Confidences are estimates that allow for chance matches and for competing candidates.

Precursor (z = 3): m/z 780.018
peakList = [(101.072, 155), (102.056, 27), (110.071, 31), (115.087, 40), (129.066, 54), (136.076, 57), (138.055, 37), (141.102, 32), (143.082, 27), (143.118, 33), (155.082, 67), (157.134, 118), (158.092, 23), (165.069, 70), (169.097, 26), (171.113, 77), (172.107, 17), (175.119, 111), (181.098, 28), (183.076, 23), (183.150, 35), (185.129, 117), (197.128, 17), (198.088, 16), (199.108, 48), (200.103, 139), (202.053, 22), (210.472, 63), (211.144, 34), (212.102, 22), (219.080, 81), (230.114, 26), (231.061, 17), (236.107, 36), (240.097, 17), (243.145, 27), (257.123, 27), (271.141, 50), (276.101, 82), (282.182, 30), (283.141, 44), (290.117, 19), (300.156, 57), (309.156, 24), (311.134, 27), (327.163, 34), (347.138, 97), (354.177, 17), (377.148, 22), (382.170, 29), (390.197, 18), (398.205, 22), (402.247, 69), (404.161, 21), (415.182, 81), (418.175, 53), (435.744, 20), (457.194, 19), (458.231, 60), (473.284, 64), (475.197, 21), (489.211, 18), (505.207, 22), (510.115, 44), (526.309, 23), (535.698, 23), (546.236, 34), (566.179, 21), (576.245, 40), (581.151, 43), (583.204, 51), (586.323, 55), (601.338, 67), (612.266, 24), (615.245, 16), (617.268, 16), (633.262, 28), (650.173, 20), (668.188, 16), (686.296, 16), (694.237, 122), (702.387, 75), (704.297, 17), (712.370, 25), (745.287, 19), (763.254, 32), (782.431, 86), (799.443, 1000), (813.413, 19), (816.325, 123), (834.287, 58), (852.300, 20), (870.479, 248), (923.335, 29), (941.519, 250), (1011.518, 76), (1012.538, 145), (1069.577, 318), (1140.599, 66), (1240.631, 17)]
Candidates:
1. LADDC[Trioxidation]QSAAM[Oxidation]QAGAAAPTQAGGLR [highly likely, 90%]
Mods: trioxidation on C5 and oxidation on M10; Elemental formula: C91H152N30O38S2; Calculated monoisotopic mass: 2337.0325 Da; Share of listed intensity explained: 68%; Bond coverage: 16 of 23; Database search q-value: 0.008; From protein: Hypothetical membrane associated protein (H16_A2637, Q0K8F2); Species: Cupriavidus necator; Measured neutral mass: 2337.032 Da
Annotation: 175.12: y1 | 402.25: y4 | 473.28: y5 | 601.34: y6 | 702.39: y7 | 799.44: y8 | 870.48: y9 | 435.74: y9++ | 941.52: y10 | 1069.58: y12 | 185.13: b2 | 300.16: b3 | 415.18: b4 | 566.18: b5 | 694.24: b6 | 852.30: b8 | 923.34: b9 | 158.09: y1-NH3 | 763.25: b7-H2O | 834.29: b8-H2O | 157.13: a2 | 115.09: internal AA-CO | 129.07: internal AG | 141.10: internal AP-CO | 143.08: internal AA | 143.12: internal GL-CO | 169.10: internal AP | 171.11: internal GL | 172.11: internal QA-CO | 181.10: internal PT-H2O | 199.11: internal PT | 200.10: internal QA | 212.10: internal TQ-H2O | 219.08: internal AM[Oxidation] | 230.11: internal TQ | 231.06: internal DD | 257.12: internal QAG | 271.14: internal AGAA | 276.10: internal M[Oxidation]Q | 290.12: internal AAM[Oxidation] | 347.14: internal AM[Oxidation]Q | 377.15: internal SAAM[Oxidation] | 398.21: internal APTQ | 404.16: internal M[Oxidation]QAG | 418.18: internal AAM[Oxidation]Q | 510.12: internal DDC[Trioxidation]Q | 101.07: imm. Q

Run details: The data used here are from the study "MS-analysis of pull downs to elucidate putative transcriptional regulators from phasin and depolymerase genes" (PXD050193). The origin of the sample is Cupriavidus necator H16. Experimental condition: strain: Re2058/pCB113 (derived from H16); material: promoter pull-down eluate from crude protein extract; medium: mineral salts medium with canola oil and urea; treatment: promoter DNA pull-down. Cleavage enzyme: trypsin. The spectra were recorded on Q Exactive HF. The software merged each recognised isotope cluster into one peak at charge 1.